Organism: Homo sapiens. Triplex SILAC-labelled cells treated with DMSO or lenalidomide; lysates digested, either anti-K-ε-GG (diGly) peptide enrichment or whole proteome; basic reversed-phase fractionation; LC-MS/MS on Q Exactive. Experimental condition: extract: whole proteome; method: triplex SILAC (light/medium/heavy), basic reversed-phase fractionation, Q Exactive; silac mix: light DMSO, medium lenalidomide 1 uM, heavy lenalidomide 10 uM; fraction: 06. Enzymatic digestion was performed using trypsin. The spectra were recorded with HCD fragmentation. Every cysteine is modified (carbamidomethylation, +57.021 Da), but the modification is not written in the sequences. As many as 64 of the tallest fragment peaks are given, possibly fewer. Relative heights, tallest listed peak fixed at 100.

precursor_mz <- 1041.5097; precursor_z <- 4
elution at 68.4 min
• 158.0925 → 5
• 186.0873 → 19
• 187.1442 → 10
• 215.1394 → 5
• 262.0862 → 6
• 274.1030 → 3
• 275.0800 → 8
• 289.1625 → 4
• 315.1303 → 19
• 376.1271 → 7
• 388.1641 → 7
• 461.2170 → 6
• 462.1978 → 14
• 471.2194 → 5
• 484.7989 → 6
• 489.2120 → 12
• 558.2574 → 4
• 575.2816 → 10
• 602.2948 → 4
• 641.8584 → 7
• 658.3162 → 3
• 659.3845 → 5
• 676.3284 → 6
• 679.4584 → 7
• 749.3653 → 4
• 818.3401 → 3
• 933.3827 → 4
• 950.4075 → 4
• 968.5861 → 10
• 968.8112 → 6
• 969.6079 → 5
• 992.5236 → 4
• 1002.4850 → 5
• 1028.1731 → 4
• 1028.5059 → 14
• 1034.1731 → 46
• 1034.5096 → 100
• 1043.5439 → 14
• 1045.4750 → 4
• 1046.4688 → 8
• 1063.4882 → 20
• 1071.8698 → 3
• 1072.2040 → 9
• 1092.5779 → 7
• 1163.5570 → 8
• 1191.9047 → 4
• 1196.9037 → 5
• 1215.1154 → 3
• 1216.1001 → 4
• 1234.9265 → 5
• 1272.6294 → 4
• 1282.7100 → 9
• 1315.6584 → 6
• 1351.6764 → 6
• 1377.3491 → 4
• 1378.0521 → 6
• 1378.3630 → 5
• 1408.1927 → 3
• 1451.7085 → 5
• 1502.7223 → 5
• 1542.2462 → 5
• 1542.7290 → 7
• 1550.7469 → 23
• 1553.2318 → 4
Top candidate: NAEFLTCNIPTSNASNNMVTTEKVEN[Deamidated]GQEPVIKLENR
Assignment confidence: 0.90
Runners-up: none
Mods: deamidation on N26 | Formula: C174H284N50O64S2 | Bonds covered: 17 of 36 | Species: Homo sapiens | Residues whose order the peaks leave open: N1-A2, C7-N8, P10-T11, N13-A14, S15-N16, N17-M18, V19-T20, T21-N26, G27-E29, P30-I32, K33-E35, N36-R37
Matched peaks:
mz,ion
158.0925,a2
186.0873,b2
187.1442,LT-CO internal
215.1394,LT internal
262.0862,TC internal
275.0800,CN internal
289.1625,y2
315.1303,b3
376.1271,TCN internal
388.1641,CNI internal
462.1978,b4
471.2194,PTSNA internal
484.7989,y8++
489.2120,LTCN internal
558.2574,b5-NH3
575.2816,b5
641.8584,y11++
658.3162,b6-H2O
659.3845,y5
676.3284,b6
818.3401,b7-H2O
933.3827,b8-NH3
950.4075,b8
968.5861,y8
992.5236,y17++
1034.1731,y28+++
1034.5096,y28+++ iso1
1045.4750,b9-H2O
1046.4688,b9-NH3
1063.4882,b9
1071.8698,y29+++
1072.2040,y29+++ iso1
1092.5779,y19++
1196.9037,y32+++
1215.1154,y21++
1282.7100,y11
1315.6584,y23++
1408.1927,y25++
1451.7085,y26++
1542.2462,y28-NH3++
1550.7469,y28++